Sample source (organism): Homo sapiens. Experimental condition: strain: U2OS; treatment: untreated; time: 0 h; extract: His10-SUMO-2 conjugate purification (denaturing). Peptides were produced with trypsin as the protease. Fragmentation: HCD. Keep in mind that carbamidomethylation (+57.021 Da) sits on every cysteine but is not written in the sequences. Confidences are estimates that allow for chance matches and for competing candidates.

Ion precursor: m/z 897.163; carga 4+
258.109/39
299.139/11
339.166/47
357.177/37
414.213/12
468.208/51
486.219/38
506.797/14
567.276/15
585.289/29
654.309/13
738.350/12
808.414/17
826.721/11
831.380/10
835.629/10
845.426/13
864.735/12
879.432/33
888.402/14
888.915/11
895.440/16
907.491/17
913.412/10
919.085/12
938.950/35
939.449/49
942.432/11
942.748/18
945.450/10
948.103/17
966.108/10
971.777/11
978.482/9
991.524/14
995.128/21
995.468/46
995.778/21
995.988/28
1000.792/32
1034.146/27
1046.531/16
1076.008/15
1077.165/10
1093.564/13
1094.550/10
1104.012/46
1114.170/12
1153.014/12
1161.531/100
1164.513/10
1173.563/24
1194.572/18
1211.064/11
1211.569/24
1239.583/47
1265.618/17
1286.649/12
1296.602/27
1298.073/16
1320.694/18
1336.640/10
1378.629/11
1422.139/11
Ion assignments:
995.468 → y9
1094.550 → y10
895.440 → y16²⁺
938.950 → y17²⁺
1104.012 → y20²⁺
1161.531 → y21²⁺
1211.064 → y22²⁺
1239.583 → y23²⁺
826.721 → y23³⁺
1296.602 → y24²⁺
864.735 → y24³⁺
919.085 → y25³⁺
948.103 → y26³⁺
971.777 → y27³⁺
1000.792 → y28³⁺
357.177 → b3
486.219 → b4
585.289 → b5
1164.513 → b11
1378.629 → b13
1153.014 → y21-NH3²⁺
339.166 → b3-H2O
468.208 → b4-H2O
567.276 → b5-H2O
654.309 → b6-H2O
258.109 → QE internal
939.449 → y17²⁺ M+1
1211.569 → y22²⁺ M+1
Proposed sequence: EVQEVSASYNGVDGCLSSTLEHQVASHHQSSNK with an M+1 precursor
Confidence: favoured
Alternatives: EVQEVSASYN[Deamidated]GVDGCLSSTLEHQVASHHQSSNK [outside chance]
Protein match: E3 SUMO-protein ligase PIAS1 (PIAS1, O75925)
Position in protein: 421-453
Organism: Homo sapiens
Measured neutral mass: 3584.623 Da (M+1 peak)